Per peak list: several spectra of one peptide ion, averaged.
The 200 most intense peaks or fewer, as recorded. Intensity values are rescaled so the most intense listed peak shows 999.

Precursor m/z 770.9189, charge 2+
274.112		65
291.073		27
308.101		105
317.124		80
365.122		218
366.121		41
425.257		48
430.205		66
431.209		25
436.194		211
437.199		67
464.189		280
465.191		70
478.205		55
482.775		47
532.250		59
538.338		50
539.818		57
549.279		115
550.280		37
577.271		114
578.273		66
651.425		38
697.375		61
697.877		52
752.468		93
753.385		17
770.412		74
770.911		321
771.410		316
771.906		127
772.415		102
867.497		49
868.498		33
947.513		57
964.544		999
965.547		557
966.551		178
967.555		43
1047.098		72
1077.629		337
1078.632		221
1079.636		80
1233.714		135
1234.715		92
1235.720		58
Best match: FC(+57.02)GVLPDTLLHLR, probability 0.99
Monoisotopic mass: 1539.8232 Da | Intensity explained: 93% | Order not fixed by the main ion series: H11-R13
Fragment assignments: y3 425.257 | y4 538.338 | y5 651.425 | y6 752.468 | y7 867.497 | y8 964.544 | y8^2 482.775 | y9 1077.629 | y11 1233.714 | y12^2 697.375 | b2 308.101 | b3 365.122 | b4 464.189 | b5 577.271 | y8-NH3 947.513 | a4 436.194 | a5 549.279 | precursor^2 770.911 | C(+57.02)GV internal 317.124 | C(+57.02)GVL internal 430.205 | b3+i 366.121 | C(+57.02)GVL internal+i 431.209 | a4+i 437.199 | b4+i 465.191 | a5+i 550.280 | b5+i 578.273 | y12^2+i 697.877 | precursor^2+i 771.410 | precursor^2+2i 771.906 | precursor^2+3i 772.415 | y7+i 868.498 | y8+i 965.547 | y8+2i 966.551 | y8+3i 967.555 | y9+i 1078.632 | y9+2i 1079.636 | y11+i 1234.715 | y11+2i 1235.720

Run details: The sample under study is from Zea mays. Note that fragmentation was by CID.